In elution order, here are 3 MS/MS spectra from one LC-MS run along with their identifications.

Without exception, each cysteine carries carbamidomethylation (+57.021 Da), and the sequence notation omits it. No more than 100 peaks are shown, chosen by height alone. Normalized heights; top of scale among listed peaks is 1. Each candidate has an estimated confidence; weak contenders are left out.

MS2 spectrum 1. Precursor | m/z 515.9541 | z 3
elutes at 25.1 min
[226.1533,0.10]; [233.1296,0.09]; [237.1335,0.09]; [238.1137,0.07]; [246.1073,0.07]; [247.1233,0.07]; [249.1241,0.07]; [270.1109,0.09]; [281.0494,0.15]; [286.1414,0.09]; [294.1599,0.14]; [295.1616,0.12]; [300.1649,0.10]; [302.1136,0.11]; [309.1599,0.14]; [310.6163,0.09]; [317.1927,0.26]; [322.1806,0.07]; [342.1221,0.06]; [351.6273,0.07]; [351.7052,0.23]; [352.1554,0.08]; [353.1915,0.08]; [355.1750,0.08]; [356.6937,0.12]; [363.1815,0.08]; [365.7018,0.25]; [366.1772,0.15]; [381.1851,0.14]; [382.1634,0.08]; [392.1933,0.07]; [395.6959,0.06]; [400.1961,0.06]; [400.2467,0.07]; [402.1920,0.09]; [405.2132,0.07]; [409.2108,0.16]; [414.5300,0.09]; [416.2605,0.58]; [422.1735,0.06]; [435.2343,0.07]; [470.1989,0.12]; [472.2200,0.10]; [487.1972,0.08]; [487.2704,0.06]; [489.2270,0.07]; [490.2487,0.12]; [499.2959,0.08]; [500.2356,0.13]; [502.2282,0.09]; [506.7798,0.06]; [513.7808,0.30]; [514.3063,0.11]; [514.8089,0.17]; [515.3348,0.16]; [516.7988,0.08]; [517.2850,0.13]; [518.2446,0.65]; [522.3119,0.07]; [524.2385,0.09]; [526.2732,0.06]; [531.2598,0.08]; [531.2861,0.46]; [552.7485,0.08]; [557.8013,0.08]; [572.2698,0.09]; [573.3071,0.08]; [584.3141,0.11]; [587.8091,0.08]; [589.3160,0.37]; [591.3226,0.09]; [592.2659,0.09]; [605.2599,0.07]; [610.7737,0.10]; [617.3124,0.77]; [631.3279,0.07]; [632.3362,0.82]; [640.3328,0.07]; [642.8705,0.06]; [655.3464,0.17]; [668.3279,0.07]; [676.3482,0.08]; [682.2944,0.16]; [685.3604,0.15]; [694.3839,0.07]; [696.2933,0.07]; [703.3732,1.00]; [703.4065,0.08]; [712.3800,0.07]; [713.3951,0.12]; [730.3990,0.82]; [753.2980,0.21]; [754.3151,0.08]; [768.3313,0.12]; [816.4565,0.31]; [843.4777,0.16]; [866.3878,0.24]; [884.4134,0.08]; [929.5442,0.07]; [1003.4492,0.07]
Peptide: SGVHHVLIATDVAAR [confident]
Mass error: -1.2 ppm
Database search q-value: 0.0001
Annotated peaks:
237.13,int(VH)
286.14,int(DVA)
300.16,y3-17
309.16,b6^2
317.19,y3
353.19,a4
356.69,b7-18^2
363.18,b4-18
365.70,b7^2
381.19,b4
416.26,y4
490.25,a5
500.24,b5-18
518.24,b5
531.29,y5
589.32,a6
617.31,b6
632.34,y6
685.36,y7-18
703.37,y7
712.38,b7-18
730.40,b7
816.46,y8
843.48,b8
929.54,y9

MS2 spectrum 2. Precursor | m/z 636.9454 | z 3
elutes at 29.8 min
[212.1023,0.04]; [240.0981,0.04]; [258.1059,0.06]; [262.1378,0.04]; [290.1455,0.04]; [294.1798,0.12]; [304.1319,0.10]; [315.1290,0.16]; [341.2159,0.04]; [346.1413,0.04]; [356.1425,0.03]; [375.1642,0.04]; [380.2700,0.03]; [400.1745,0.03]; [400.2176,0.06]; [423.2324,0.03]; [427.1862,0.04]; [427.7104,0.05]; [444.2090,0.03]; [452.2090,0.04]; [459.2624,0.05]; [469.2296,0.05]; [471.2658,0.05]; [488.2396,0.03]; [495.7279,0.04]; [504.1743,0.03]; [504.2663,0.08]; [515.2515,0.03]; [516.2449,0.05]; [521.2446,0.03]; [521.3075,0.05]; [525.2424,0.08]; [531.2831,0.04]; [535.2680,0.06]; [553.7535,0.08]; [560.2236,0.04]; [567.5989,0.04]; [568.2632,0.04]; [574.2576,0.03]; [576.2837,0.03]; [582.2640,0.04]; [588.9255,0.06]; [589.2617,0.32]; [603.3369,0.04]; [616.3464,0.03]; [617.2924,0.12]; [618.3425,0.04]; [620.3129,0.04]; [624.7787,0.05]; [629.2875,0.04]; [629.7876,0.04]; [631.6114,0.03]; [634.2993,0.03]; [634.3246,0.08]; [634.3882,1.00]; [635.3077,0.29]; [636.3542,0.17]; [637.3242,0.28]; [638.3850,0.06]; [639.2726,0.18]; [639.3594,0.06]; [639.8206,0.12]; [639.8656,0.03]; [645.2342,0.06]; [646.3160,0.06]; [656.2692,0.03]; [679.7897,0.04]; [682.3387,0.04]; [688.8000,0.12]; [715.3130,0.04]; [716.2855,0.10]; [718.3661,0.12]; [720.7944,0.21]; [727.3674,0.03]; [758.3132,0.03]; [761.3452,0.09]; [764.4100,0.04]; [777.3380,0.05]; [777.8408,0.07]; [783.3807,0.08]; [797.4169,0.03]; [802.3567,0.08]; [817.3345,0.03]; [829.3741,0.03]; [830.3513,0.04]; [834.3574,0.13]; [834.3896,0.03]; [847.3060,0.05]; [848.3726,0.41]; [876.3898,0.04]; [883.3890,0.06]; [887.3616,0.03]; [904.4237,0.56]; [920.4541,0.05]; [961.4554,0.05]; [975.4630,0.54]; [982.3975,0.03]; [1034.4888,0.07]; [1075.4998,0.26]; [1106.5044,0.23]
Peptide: GSPNIEM[Oxidation]DEHTFM[Oxidation]VNR [probable]
Mass error: +0.1 ppm
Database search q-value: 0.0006
Annotated peaks:
452.21,b5-17
471.27,y4-64
516.24,y8-18^2
525.24,y8^2
535.27,y4
588.93,y14^3
656.27,y10^2
682.34,y5
688.80,y11-64^2
720.79,y11^2
777.34,y12^2
777.84,y12^2 iso1
783.38,y6
802.36,y13-64^2
834.36,y13^2
920.45,y7

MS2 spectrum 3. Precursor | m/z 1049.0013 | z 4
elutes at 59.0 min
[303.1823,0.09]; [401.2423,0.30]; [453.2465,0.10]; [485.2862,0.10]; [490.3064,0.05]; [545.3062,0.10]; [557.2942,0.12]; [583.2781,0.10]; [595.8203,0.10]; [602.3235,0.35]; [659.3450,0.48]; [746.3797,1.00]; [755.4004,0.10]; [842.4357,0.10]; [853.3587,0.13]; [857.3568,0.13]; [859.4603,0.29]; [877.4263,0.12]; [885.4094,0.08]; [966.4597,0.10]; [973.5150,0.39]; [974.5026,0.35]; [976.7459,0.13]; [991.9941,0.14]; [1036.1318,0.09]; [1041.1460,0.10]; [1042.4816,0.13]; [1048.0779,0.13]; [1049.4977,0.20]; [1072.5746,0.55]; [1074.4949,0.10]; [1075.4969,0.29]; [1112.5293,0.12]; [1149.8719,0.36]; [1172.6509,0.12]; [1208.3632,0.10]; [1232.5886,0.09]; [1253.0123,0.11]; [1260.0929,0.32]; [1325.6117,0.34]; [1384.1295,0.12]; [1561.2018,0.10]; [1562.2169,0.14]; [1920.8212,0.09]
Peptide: DSYMHPQFMSDVMKPLQIEQLMDQEVVNLSGGELQR [probable]
Mass error: +0.6 ppm
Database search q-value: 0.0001
Source protein: ABC transporter E family member 2 (ABCE2, Q8LPJ4)
Annotated peaks:
303.18,y2
545.31,y4
602.32,y5
659.35,y6
746.38,y7
842.44,y8-17
859.46,y8
973.52,y9
1041.15,b26^3
1072.57,y10
1149.87,b29^3
1260.09,b21^2
1325.61,b22^2
1561.20,b26^2

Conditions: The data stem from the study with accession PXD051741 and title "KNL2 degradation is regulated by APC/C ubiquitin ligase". Organism: Arabidopsis thaliana. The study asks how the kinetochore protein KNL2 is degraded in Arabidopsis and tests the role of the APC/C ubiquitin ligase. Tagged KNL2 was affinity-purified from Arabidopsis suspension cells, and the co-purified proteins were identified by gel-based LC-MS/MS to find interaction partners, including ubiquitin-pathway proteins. GS-tagged KNL2 was affinity-purified on IgG magnetic beads from PSB-D cell extracts, separated by SDS-PAGE, and the gel lanes were sliced and digested in-gel with trypsin. Peptides were run on a C18 nanoLC coupled to a maXis plus UHR-QTOF with DDA and CID. Proteins were digested with trypsin. Run on maXis.